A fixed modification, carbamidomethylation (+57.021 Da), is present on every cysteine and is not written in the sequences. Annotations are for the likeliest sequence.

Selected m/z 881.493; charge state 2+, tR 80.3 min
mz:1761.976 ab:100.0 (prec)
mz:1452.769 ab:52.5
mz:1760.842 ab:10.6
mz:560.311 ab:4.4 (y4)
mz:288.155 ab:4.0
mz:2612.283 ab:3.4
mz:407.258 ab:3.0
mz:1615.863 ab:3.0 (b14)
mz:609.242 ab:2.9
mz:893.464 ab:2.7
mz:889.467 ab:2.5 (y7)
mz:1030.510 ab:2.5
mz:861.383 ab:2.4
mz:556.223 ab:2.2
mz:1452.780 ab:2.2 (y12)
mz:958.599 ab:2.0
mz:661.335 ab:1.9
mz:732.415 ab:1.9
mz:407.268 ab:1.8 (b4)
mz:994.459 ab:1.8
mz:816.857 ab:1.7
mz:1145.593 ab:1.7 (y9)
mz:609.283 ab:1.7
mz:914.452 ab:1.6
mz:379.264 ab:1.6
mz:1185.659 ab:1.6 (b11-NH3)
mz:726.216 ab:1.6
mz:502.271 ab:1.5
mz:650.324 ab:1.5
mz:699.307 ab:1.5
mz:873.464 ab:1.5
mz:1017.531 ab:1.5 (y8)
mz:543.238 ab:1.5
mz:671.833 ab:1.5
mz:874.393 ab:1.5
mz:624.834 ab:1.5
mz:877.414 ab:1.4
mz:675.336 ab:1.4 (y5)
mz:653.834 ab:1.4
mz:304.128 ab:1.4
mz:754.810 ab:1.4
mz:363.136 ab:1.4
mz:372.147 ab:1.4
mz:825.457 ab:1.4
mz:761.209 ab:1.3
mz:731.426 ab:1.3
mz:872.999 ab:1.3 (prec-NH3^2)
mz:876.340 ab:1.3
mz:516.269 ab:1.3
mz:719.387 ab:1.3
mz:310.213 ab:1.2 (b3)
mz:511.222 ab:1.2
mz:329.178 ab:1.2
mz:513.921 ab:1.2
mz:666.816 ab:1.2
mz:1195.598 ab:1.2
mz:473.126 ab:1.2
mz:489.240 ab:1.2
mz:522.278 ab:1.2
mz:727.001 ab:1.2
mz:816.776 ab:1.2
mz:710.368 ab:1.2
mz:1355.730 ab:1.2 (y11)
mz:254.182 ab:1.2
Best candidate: LPVPPLQQTLDHYLK [high]
Mods: none
Molecular formula: C83H132N20O22
Calculated monoisotopic mass: 1760.9825 Da
Explained intensity: 46%
Bonds covered: 8 of 14
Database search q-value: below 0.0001
Protein match: Carnitine O-acetyltransferase (CRAT, Q08DN5)
Protein's organism: Bos taurus
Residues whose order the peaks leave open: L1-V3, P5-L6, T9-L10, H12-L14

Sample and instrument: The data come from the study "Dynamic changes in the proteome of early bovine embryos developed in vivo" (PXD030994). The sample material stems from Bos taurus. The study follows proteome changes across preimplantation development of bovine embryos produced in vivo in superovulated, inseminated donor cows. Pools of embryos at successive stages (8-12 cell, morula, compact morula, blastocyst in these runs) were compared by label-free spectral counting, with pairwise comparisons between consecutive stages. The sample: strain: Holstein (donor dams); material: pooled embryos; setting: developed in vivo; time: blastocyst. Proteins were digested with trypsin. Instrument | timsTOF Pro.